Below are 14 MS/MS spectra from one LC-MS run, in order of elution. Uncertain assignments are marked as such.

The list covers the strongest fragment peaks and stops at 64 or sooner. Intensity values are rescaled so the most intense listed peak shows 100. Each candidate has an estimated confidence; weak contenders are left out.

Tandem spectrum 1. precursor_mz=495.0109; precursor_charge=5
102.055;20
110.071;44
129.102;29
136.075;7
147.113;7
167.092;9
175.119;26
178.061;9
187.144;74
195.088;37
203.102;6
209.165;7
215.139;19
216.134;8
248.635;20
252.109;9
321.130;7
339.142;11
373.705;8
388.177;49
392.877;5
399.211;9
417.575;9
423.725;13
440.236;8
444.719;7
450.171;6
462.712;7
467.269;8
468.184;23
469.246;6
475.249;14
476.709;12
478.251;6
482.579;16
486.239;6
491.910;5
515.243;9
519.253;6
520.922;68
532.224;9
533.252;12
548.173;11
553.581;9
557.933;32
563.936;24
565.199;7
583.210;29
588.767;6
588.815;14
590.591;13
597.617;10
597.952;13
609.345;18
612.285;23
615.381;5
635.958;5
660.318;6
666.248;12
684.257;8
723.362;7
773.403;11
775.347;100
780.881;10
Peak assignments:
ion	m/z
immonium E	102.055
immonium H	110.071
a2	167.092
y1	175.119
b2	195.088
y4(2+)	248.635
b3	252.109
b4-18	321.130
b4	339.142
y6(2+)	373.705
y9(3+)	392.877
y3	399.211
b5-18	450.171
b5	468.184
y4-18	478.251
y12(3+)	515.243
b10(2+)	548.173
y13(3+)	553.581
b6-18	565.199
b6	583.210
y9(2+)	588.815
y5	609.345
b7-18	666.248
b7	684.257
y12-98(2+)	723.362
y13-98(2+)	780.881
Sequences that fit:
  GHGSEDTEDS(+79.97)AEHRHHLPSHR, 0.95
From protein: Sarcoplasmic reticulum histidine-rich calcium-binding protein (HRC, P23327)
Protein's organism: Homo sapiens

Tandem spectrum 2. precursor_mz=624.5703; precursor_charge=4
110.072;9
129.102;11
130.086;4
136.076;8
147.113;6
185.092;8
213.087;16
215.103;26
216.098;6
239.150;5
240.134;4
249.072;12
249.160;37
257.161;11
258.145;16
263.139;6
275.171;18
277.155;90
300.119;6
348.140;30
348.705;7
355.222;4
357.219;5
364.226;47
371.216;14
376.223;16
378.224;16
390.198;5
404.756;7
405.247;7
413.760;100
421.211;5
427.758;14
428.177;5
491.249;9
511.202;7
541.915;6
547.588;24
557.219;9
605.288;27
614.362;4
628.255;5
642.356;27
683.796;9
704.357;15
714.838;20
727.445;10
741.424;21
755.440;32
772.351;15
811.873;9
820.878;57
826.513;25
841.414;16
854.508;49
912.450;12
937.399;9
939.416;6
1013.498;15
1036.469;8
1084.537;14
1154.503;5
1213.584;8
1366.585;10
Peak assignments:
ion	m/z
immonium H	110.072
y1-18	129.102
y1-17	130.086
y1	147.113
int PD-28	185.092
int PD	213.087
int SQ	216.098
b2-17	239.150
b4(2+)	257.161
y2-17	258.145
y2	275.171
int PDS	300.119
b6(2+)	378.224
y3	390.198
y7(2+)	421.211
b7(2+)	427.758
int PDSQ	428.177
y15(3+)	547.588
int PDSQE	557.219
y5	605.288
a5	614.362
int PDSQEA	628.255
b5	642.356
y6	704.357
y13(2+)	714.838
a6	727.445
b6	755.440
y14(2+)	772.351
y15-18(2+)	811.873
y15(2+)	820.878
a7	826.513
y7	841.414
b7	854.508
y8	912.450
y9	1013.498
y10	1084.537
y11	1213.584
Sequences that fit:
  VRKEEIVPDSQEATAHVSQDQK at M+1, 0.99
From protein: Cardiomyopathy-associated protein 5 (CMYA5, Q8N3K9)
Protein's organism: Homo sapiens

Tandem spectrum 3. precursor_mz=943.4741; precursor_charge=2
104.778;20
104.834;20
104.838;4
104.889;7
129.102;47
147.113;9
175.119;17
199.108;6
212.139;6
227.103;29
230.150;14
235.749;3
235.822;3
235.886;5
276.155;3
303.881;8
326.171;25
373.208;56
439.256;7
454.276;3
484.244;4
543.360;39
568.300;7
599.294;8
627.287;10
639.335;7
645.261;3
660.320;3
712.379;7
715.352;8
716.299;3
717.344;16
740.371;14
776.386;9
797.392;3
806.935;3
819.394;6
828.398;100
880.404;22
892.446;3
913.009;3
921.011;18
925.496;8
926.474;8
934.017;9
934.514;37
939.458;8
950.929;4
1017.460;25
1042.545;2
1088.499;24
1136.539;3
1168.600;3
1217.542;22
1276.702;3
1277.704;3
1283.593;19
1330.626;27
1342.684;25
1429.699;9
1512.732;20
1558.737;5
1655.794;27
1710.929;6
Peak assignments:
ion	m/z
y1-18	129.102
y1	147.113
int PE-28	199.108
b2-18	212.139
int PE	227.103
b2	230.150
y2	276.155
int PEV	326.171
y3	373.208
int PEVL	439.256
y4-18	484.244
int PEVLE	568.300
int PEVLEA	639.335
y6	660.320
y13(2+)	715.352
y7	717.344
y15-18(2+)	819.394
y15(2+)	828.398
y8	880.404
y16(2+)	892.446
y9	1017.460
y10	1088.499
b10	1168.600
y11	1217.542
y12	1330.626
y13	1429.699
b14	1512.732
y14	1558.737
y15	1655.794
Sequences that fit:
  TKPEVLEAHYGSAEPEK at M+1, 0.99
From protein: Filamin-A-interacting protein 1 (FILIP1, Q7Z7B0)
Protein's organism: Homo sapiens

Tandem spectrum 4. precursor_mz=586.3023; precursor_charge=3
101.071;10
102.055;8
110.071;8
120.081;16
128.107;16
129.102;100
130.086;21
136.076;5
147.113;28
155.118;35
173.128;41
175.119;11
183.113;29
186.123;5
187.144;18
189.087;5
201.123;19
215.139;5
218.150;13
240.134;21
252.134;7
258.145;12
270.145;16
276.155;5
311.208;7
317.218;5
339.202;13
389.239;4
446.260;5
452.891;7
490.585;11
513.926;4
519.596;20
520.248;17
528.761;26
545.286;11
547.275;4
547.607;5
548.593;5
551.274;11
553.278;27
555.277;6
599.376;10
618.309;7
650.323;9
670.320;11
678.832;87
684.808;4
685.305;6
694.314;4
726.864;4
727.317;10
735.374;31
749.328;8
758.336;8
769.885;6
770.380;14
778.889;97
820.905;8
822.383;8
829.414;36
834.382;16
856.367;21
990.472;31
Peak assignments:
ion	m/z
immonium H	110.071
a2	173.128
y1	175.119
b2-18	183.113
int GK	186.123
int TS	189.087
b2	201.123
int SLG-18	240.134
int SLG	258.145
b3-18	270.145
y11(3+)	490.585
y12(3+)	519.596
b9-17(2+)	520.248
b9(2+)	528.761
y4	545.286
y13(3+)	553.278
y9(2+)	650.323
y10-17(2+)	670.320
y10(2+)	678.832
y11-17(2+)	726.864
y11(2+)	735.374
y12-18(2+)	769.885
y12-17(2+)	770.380
y12(2+)	778.889
y13-17(2+)	820.905
y13(2+)	829.414
Sequences that fit:
  VTSLGKDW(+31.99)HRPC(+57.02)LR, 0.85
From protein: Cysteine-rich protein 2 (CRIP2, P52943)
Protein's organism: Homo sapiens

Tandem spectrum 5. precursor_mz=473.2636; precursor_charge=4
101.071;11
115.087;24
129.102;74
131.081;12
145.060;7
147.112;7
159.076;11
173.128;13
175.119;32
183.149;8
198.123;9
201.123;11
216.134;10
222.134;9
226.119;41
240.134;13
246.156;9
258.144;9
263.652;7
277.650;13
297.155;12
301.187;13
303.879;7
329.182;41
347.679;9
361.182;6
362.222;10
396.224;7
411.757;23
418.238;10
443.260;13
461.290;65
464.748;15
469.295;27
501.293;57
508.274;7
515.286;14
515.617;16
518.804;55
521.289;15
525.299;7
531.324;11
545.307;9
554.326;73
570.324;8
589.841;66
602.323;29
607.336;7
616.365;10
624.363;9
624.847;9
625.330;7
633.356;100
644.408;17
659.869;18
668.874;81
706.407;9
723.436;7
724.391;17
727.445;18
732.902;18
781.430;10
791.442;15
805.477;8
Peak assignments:
ion	m/z
immonium Q	101.071
int AS-28	131.081
int SG	145.060
int AS	159.076
a2	173.128
y1	175.119
int PQ-28	198.123
b2	201.123
int PQ	226.119
b3-18	240.134
b3	258.144
int APQ	297.155
a4	301.187
b4	329.182
y6(2+)	362.222
y7(2+)	411.757
y8(2+)	461.290
y4-17	508.274
y9(2+)	518.804
y15(3+)	521.289
y4	525.299
y10(2+)	554.326
y11(2+)	589.841
y5-17	607.336
y5	624.363
y12-17(2+)	624.847
b7	625.330
y12(2+)	633.356
y13-18(2+)	659.869
y13(2+)	668.874
y6-17	706.407
y6	723.436
y14-17(2+)	724.391
y14(2+)	732.902
y15(2+)	781.430
y7-17	805.477
Sequences that fit:
  LSGAPQASAADVVVVHGRR, 0.99
From protein: 3-ketoacyl-CoA thiolase, peroxisomal (ACAA1, P09110)
Protein's organism: Homo sapiens
Termini: one end was not made by the enzyme

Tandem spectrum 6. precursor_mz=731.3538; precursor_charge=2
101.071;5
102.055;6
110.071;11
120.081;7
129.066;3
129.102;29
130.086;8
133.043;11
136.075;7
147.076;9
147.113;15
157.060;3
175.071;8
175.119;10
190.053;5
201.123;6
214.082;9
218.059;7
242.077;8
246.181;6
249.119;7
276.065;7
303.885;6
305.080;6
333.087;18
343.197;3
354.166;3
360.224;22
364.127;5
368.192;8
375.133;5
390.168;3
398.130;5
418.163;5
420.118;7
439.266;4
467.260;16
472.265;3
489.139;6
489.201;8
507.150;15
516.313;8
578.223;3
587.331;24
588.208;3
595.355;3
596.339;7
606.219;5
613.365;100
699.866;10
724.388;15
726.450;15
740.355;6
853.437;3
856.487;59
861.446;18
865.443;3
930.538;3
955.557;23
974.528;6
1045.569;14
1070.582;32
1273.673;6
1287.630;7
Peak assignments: none
Sequences that fit: no reliable match

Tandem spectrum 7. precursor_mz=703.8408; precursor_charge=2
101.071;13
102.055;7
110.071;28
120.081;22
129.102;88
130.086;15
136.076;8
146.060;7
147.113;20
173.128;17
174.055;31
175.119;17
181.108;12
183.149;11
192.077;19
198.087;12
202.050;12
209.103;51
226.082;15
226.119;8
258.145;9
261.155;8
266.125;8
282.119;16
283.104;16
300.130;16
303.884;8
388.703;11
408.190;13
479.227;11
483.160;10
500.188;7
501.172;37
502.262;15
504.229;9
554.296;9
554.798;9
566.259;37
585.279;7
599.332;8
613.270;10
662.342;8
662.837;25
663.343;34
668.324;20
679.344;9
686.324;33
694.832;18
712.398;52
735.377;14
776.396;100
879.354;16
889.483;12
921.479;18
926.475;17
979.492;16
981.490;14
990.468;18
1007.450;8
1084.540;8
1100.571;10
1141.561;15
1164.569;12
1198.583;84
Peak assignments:
ion	m/z
a1	101.071
y1-18	129.102
y1-17	130.086
y1	147.113
b2-17	226.082
y2	261.155
b3-18	282.119
b3-17	283.104
b3	300.130
y7(2+)	388.703
y3	408.190
y4	479.227
b4-18	500.188
b4-17	501.172
y5-64	502.262
y5	566.259
b5-18	613.270
y6	679.344
prec-18(2+)	694.832
y7-64	712.398
y7	776.396
y8	889.483
y10-64	1100.571
y10	1164.569
Sequences that fit:
  QNGW(+31.99)LPISAM(+15.99)NK, 0.90
From protein: NADH dehydrogenase [ubiquinone] flavoprotein 2, mitochondrial (NDUFV2, P19404)
Protein's organism: Homo sapiens

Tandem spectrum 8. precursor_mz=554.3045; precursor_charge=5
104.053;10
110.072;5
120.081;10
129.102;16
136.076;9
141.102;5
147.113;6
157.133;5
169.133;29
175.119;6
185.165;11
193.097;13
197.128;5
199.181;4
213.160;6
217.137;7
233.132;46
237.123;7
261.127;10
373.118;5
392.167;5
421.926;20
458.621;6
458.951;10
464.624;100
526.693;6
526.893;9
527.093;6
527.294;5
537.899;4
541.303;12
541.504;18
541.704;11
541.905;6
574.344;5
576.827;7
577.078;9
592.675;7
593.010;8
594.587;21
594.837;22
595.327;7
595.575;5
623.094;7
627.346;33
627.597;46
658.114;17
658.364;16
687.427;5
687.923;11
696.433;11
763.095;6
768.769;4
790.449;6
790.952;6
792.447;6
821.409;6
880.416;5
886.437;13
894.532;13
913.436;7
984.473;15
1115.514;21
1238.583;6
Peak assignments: none
Sequences that fit: none found

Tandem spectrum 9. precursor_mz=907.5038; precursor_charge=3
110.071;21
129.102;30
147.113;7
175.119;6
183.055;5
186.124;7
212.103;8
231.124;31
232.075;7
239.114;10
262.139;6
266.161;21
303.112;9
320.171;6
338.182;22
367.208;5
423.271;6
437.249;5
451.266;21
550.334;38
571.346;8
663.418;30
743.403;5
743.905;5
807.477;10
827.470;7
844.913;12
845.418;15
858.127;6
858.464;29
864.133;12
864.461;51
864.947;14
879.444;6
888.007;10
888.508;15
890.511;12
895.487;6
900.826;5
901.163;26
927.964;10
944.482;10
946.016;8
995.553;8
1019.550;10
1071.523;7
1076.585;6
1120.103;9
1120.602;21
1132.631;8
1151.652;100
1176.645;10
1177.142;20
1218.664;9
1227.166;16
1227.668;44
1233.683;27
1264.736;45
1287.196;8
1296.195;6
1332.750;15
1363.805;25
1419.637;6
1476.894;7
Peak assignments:
ion	m/z
immonium H	110.071
y1-18	129.102
y1	147.113
y2	262.139
b2	266.161
b3	367.208
y7-17(2+)	437.249
y5	571.346
b14(2+)	743.403
b14(2+)+i	743.905
y23(3+)	864.133
y23(3+)+i	864.461
y16(2+)	888.007
y16(2+)+i	888.508
y7	890.511
prec-18(3+)	900.826
prec-17(3+)	901.163
b8	944.482
y8	1019.550
y19(2+)	1076.585
y20(2+)	1120.103
y20(2+)+i	1120.602
y9	1132.631
y21(2+)	1176.645
y21(2+)+i	1177.142
y22-17(2+)	1218.664
y22(2+)	1227.166
y22(2+)+i	1227.668
y10	1233.683
y11	1332.750
Sequences that fit:
  KHTLSYVDVGTGKVTLEYRPVIDK at M+2, 0.99
From protein: Succinate dehydrogenase [ubiquinone] flavoprotein subunit, mitochondrial (SDHA, P31040)
Protein's organism: Homo sapiens

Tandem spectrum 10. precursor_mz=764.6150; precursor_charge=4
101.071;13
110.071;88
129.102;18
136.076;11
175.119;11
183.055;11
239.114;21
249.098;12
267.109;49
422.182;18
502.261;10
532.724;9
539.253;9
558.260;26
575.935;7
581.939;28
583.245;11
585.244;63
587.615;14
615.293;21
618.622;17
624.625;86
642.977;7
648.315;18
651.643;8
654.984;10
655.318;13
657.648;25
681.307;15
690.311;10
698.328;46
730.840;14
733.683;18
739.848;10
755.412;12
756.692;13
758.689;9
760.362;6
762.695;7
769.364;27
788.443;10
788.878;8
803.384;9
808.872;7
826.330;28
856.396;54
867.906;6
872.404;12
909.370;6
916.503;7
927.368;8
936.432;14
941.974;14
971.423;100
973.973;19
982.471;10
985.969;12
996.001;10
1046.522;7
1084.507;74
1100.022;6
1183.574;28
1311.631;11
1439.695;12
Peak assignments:
ion	m/z
immonium Q	101.071
immonium H	110.071
immonium Y	136.076
y1	175.119
a2	239.114
b2-18	249.098
b2	267.109
y3	422.182
b10(2+)	532.724
b15(3+)	539.253
b16(3+)	558.260
b17(3+)	581.939
b11(2+)	583.245
y4	585.244
b18(3+)	624.625
b19(3+)	657.648
y5-17	681.307
b13(2+)	690.311
y5	698.328
b14-18(2+)	730.840
b21(3+)	733.683
b14(2+)	739.848
b22(3+)	762.695
y6	769.364
y14(2+)	788.878
b8	826.330
y7	856.396
b17(2+)	872.404
b9-18	909.370
b18(2+)	936.432
y8	971.423
b19(2+)	985.969
y18(2+)	996.001
y9	1084.507
b21(2+)	1100.022
y10	1183.574
y11	1311.631
y13	1439.695
Sequences that fit:
  HETASQGDTHTLTVHGAQVLDSAIYSC(+57.02)R at M+1, 0.99
From protein: Obscurin (OBSCN, Q5VST9)
Protein's organism: Homo sapiens

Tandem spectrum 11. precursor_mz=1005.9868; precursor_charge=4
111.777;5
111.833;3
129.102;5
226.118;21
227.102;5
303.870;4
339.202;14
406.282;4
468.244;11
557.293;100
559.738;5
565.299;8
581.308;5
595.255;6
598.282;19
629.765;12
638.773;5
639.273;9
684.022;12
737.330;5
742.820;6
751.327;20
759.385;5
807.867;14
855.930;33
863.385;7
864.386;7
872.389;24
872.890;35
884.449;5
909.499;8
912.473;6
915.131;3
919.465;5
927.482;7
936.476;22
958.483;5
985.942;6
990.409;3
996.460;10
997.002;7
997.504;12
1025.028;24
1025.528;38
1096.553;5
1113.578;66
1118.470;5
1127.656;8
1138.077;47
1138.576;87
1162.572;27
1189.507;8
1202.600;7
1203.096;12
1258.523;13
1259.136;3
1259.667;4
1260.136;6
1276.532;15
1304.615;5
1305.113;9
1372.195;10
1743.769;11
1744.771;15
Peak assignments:
ion	m/z
int PQ	226.118
int PE	227.102
int PQL	339.202
int PQLE	468.244
y10(2+)	557.293
b10(2+)	559.738
int PQLEP	565.299
b11(2+)	595.255
int PSGQLD	598.282
b12-18(2+)	629.765
b12(2+)	638.773
b12(2+)+i	639.273
b14-17(2+)	742.820
b14(2+)	751.327
b15(2+)	807.867
y16(2+)	855.930
b16-18(2+)	863.385
b16(2+)	872.389
b16(2+)+i	872.890
y17(2+)	912.473
b8	990.409
y19(2+)	1025.028
y19(2+)+i	1025.528
y10-17	1096.553
y10	1113.578
b10	1118.470
y21(2+)	1138.077
y21(2+)+i	1138.576
b11	1189.507
y22(2+)	1202.600
y22(2+)+i	1203.096
b12-18	1258.523
y23(2+)	1259.136
b12	1276.532
b16	1743.769
b16+i	1744.771
Sequences that fit:
  C(+57.02)PEHLTDHGAASPQLEPEPQIPSGQLDPGPRPPSYSR at M+3, 0.90
From protein: EMILIN-3 (EMILIN3, Q9NT22)
Protein's organism: Homo sapiens

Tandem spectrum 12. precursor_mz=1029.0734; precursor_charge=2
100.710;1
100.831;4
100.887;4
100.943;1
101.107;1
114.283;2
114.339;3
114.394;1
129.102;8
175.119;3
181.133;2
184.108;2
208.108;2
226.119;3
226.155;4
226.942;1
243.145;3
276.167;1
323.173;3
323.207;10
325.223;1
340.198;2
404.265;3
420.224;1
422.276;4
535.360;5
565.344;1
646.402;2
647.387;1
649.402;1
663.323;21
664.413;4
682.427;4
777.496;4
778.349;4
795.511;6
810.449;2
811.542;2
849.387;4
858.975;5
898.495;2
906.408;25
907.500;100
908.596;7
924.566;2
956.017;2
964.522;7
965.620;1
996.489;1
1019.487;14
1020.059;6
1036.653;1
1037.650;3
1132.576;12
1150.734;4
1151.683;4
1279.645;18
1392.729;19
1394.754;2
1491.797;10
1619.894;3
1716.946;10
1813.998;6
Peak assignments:
ion	m/z
a1	101.107
y1	175.119
b2-17	226.119
int PK	226.155
b2	243.145
y2	276.167
b3-17	323.173
int PPK	323.207
int PKV	325.223
b3	340.198
b4-17	420.224
int PPKV	422.276
int PPKVL	535.360
b5	565.344
b6-18	646.402
b6-17	647.387
y6	663.323
b6	664.413
int PPKVLF	682.427
b7	777.496
y7	778.349
y15(2+)	810.449
y8	849.387
y16(2+)	858.975
y17-18(2+)	898.495
y9	906.408
y17(2+)	907.500
b8	924.566
y18-17(2+)	956.017
y18(2+)	964.522
y10	1019.487
prec-17(2+)	1020.059
b9	1037.650
y11	1132.576
b10	1150.734
y12	1279.645
y13	1392.729
y14	1491.797
y15	1619.894
y16	1716.946
y17	1813.998
Sequences that fit:
  KNPPKVLFLLGADGGC(+57.02)ITR at M+1, 0.99
From protein: NADH-ubiquinone oxidoreductase 75 kDa subunit, mitochondrial (NDUFS1, P28331)
Protein's organism: Homo sapiens

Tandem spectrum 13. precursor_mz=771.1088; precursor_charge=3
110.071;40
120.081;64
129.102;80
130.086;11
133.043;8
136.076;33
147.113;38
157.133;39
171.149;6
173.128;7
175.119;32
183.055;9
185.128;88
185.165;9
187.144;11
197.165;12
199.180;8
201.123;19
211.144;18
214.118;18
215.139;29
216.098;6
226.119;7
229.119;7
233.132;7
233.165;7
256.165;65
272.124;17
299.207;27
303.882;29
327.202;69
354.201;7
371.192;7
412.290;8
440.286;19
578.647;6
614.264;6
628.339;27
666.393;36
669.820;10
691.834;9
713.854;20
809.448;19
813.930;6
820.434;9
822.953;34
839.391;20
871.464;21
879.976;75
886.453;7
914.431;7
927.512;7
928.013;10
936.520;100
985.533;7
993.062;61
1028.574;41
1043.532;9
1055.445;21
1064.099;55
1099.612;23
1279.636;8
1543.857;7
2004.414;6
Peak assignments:
ion	m/z
y1-18	129.102
y1-17	130.086
y1	147.113
a2	157.133
b2	185.128
int DL-28	201.123
int AAA	214.118
int NT	216.098
int DL	229.119
b3	256.165
a4	299.207
b4	327.202
int LQE	371.192
a5	412.290
b5	440.286
y10(2+)	666.393
y13(2+)	822.953
y14-17(2+)	871.464
y14(2+)	879.976
y15-18(2+)	927.512
y15-17(2+)	928.013
y15(2+)	936.520
y16(2+)	993.062
y17(2+)	1028.574
y18(2+)	1064.099
y19(2+)	1099.612
y12	1543.857
Sequences that fit:
  IAAAILNTPDLRKQW(+3.99)LQEVK, 0.80

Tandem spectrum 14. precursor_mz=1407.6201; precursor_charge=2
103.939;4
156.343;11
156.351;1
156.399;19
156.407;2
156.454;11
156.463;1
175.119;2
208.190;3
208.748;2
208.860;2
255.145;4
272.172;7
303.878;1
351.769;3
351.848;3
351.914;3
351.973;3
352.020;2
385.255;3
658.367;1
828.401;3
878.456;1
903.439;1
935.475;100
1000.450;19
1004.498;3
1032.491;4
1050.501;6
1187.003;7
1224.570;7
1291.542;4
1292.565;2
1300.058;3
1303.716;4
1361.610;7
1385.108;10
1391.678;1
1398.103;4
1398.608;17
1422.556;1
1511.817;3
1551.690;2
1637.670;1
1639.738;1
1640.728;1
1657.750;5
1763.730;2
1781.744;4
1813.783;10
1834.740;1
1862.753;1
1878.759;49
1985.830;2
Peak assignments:
ion	m/z
y1	175.119
y2-17	255.145
y2	272.172
y3	385.255
y5	658.367
b7	828.401
y7	878.456
y8	935.475
b9	1000.450
y9	1050.501
y20(2+)	1187.003
y22-17(2+)	1291.542
y22(2+)	1300.058
y12	1391.678
prec-18(2+)	1398.103
prec-17(2+)	1398.608
b12	1422.556
y13	1551.690
b15	1763.730
y15	1813.783
b16	1878.759
y17	1985.830
Sequences that fit:
  TIPEAC(+57.02)RGDMMC(+57.02)VNQN(+0.98)GGYLC(+57.02)IPR at M+1, 0.90
From protein: Fibulin-5 (FBLN5, Q9UBX5)
Protein's organism: Homo sapiens

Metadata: The specimen is from Homo sapiens. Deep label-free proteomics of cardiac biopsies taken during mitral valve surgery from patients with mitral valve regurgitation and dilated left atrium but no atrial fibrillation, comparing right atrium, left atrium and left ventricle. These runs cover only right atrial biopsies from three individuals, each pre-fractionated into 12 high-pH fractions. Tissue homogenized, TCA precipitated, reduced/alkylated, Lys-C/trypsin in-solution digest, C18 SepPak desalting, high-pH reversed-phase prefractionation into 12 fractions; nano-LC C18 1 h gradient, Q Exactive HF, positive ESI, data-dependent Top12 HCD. Recorded for this sample: material: right atrium biopsy; clinical group: mitral valve regurgitation; fraction: 6. Protease: trypsin. For these spectra the fragmentation method was HCD.